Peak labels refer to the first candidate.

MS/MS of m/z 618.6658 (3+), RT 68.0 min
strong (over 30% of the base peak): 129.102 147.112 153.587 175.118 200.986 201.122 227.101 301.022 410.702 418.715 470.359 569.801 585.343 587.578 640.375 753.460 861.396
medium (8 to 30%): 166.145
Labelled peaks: 175.118 = y1, 585.343 = y5, 640.375 = b6, 753.460 = b7
Ranked matches:
1. RAILEGLVEQC[+57.0215]PELAR - 0.90
PTMs: carbamidomethylation on C11
Elemental formula: C79H136N24O25S
Calculated monoisotopic mass: 1852.9829 Da
Matched intensity: 30%
Backbone bonds with an ion: 4 of 15
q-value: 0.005
Organism: Nitrospira moscoviensis
Precursor neutral mass: 1852.976 Da
Order not fixed by the main ion series: R1-G6, V8-C11, P12-A15

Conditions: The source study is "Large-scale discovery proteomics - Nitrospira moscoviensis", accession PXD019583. Taxon: Nitrospira moscoviensis. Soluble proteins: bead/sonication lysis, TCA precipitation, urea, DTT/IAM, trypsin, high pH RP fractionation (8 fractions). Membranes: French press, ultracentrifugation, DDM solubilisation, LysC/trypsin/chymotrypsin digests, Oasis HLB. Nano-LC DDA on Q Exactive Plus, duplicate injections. Sample conditions: run type: fraction series; strain: M-1; genome: NZ_CP011801.1; material: cells; medium: NOB mineral salts medium with nitrite; setting: membrane bioreactor, steady state; extract: soluble protein fraction, high pH reversed-phase fractionated; fraction: high pH fraction 5. The peptides come from proteins digested with trypsin.